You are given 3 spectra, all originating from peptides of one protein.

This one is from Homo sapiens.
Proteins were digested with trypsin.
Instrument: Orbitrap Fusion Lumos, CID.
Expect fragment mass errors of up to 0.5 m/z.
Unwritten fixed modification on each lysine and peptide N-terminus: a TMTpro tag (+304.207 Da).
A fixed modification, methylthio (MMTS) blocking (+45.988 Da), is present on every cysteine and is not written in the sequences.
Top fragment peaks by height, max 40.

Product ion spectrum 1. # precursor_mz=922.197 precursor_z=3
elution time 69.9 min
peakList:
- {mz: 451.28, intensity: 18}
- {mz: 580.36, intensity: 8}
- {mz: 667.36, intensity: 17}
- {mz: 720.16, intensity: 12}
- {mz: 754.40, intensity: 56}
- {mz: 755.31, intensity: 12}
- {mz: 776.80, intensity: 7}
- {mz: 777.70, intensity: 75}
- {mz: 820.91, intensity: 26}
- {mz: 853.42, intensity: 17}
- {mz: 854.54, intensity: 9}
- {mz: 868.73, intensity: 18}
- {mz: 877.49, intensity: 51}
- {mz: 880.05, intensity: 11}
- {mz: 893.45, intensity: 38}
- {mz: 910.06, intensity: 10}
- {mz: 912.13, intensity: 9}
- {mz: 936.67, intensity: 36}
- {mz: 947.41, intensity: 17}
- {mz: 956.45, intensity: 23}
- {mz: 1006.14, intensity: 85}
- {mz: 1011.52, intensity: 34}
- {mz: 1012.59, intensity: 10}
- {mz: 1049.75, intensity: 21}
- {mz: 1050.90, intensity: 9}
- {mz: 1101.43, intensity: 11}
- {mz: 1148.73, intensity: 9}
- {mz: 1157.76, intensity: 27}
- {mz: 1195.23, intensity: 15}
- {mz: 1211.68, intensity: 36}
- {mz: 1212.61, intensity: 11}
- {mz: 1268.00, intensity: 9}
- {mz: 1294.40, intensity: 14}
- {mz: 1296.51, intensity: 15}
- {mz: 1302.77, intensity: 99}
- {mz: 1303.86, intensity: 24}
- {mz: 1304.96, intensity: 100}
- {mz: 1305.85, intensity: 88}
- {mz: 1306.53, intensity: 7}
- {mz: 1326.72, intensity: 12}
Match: ASTTLDIKDSISAVSSEK
How sure: 99%
Explained peaks:
451.28,y1
580.36,y2
667.36,y3
720.16,b8++
754.40,y4
755.31,y4 iso1
777.70,b9++
820.91,b10++
853.42,y5
854.54,y5 iso1
877.49,b11++
880.05,y11++
893.45,b6
912.13,b12-H2O++
936.67,y12++
956.45,b13++
1006.14,b14++
1011.52,y7
1012.59,y7 iso1
1049.75,b15++
1101.43,y15++
1148.73,b17-H2O++
1157.76,b17++
1195.23,y17++
1211.68,y9
1212.61,y9 iso1
1326.72,y10

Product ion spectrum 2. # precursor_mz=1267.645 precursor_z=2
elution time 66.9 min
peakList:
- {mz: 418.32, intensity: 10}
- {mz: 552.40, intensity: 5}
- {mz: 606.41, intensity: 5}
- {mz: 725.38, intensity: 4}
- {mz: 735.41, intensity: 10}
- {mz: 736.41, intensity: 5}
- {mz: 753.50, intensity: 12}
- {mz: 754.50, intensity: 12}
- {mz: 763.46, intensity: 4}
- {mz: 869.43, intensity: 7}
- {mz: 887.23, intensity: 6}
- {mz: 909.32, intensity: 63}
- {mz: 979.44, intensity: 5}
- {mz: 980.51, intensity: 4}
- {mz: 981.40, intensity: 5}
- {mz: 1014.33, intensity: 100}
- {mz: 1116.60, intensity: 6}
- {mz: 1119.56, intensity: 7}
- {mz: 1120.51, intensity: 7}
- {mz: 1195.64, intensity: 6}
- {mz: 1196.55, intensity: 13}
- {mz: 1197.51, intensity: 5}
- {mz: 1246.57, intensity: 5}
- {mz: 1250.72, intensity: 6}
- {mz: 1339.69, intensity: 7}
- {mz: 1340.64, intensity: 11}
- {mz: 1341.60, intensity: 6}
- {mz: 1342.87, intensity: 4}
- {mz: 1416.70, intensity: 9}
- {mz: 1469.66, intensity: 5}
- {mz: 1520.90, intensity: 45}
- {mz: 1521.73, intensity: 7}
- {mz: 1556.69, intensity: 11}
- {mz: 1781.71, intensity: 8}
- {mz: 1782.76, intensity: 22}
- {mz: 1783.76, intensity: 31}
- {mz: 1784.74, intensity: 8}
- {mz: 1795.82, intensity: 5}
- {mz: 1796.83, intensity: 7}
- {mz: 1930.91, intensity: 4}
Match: ITSFPESEGYSYETSTK
How sure: 99%
Explained peaks:
418.32,b1
552.40,y2
606.41,b3
725.38,a4
735.41,b4-H2O
753.50,b4
869.43,y5
979.44,b6
1119.56,y7
1195.64,b8
1339.69,y9
1781.71,y13

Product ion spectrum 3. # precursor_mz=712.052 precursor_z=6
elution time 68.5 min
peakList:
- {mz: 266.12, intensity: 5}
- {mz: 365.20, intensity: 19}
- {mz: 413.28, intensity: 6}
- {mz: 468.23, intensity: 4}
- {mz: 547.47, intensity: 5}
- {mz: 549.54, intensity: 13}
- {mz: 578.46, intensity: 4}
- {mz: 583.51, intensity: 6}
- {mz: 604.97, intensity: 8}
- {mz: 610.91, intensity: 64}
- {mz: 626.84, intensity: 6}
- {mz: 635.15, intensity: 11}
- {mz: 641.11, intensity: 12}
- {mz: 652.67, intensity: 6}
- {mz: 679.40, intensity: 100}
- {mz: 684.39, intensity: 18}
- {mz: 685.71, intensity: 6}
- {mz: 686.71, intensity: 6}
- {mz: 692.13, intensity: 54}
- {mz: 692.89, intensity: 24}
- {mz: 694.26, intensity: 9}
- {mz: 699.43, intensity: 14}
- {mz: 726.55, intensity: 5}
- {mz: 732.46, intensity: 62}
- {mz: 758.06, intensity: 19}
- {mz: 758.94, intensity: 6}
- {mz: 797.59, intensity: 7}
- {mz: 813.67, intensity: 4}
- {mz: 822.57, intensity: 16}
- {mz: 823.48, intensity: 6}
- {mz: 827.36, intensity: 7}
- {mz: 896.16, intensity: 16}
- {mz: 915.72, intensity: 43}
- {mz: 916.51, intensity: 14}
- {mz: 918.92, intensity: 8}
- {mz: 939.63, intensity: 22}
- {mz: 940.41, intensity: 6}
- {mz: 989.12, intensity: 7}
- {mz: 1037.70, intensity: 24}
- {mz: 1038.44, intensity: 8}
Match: SSHLPTEVIEKPPAVPVSFEFSDAKDENER
How sure: 99%
Explained peaks:
365.20,b4++
578.46,b8++
583.51,y7++
635.15,b9++
641.11,y8++
684.39,y9++
692.13,y15+++
699.43,b10++
732.46,b15+++
758.06,y10++
822.57,y11++
896.16,y12++
915.72,b11++
939.63,y13++
989.12,y14++
1037.70,y15++
1038.44,y22+++ or b7-H2O

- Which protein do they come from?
  Microtubule-associated protein 1B (MAP1B, P46821).